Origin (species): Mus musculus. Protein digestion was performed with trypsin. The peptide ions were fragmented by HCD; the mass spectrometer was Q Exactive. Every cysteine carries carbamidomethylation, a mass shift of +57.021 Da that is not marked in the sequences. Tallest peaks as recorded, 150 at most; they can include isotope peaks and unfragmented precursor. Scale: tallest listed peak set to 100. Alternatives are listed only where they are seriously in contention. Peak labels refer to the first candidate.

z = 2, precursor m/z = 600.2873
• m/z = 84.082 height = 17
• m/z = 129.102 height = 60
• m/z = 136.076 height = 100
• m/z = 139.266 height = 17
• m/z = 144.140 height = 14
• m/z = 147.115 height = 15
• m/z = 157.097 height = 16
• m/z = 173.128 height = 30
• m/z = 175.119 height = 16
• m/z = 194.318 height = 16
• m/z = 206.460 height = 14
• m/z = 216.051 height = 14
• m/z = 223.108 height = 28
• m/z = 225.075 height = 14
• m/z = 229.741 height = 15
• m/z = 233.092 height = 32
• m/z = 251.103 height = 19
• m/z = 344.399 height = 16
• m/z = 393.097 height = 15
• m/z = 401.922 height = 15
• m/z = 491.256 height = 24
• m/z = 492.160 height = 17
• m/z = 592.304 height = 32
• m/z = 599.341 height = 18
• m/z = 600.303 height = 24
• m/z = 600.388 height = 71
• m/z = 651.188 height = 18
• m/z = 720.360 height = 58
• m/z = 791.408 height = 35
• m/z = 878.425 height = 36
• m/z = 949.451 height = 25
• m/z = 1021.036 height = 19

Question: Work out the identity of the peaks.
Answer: 136.076 (immonium Y), 175.119 (y1), 223.108 (a2), 233.092 (b2-H2O), 251.103 (b2), 491.256 (y5), 592.304 (y6), 720.360 (y7), 791.408 (y8), 878.425 (y9), 949.451 (y10)

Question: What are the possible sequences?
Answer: YSASAQTGASTR
Certainty: firm

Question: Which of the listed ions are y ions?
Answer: y1, y5, y6, y7, y8, y9 and y10.

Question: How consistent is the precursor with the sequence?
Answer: Against the calculated m/z of 600.2862, the error is +1.8 ppm.